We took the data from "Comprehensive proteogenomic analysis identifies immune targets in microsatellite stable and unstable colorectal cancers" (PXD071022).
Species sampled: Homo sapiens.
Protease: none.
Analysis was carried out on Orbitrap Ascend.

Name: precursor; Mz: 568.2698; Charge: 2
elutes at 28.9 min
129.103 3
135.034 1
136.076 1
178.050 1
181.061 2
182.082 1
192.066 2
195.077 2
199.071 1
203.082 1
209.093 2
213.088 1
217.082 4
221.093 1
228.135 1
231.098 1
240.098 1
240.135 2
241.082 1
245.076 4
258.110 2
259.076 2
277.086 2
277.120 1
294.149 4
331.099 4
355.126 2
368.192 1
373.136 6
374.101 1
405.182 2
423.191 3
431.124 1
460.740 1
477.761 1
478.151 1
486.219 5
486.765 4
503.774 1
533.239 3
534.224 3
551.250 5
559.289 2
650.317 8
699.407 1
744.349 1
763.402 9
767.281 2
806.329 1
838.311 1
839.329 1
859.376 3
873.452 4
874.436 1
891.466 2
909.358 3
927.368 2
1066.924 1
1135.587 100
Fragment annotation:
y2 +KM(ox) 294.149
y3 +E 423.191
y4 +Q 551.250
y5 +V 650.317
y6 +L 763.402
y7 +Q 891.466
b2 +DE 245.076
b3 +Q 373.136
b4 +L 486.219
y2-NH3 277.120
y3-H2O 405.182
y4-H2O 533.239
y4-NH3 534.224
y6-CH4SO 699.407
y7-H2O 873.452
y7-NH3 874.436
b3-H2O 355.126
a2 217.082
Top hit: DEQLVQEKM(ox)
Reliability: high
Could also be: nothing close
PTMs: oxidation on M9; Molecular formula: C46H78N12O19S; Calculated monoisotopic mass: 1134.5227 Da; Precursor mass error: +2.1 ppm; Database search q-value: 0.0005; Protein match: NFX1-type zinc finger-containing protein 1 (ZNFX1, Q9P2E3); Observed mass: 1134.525 Da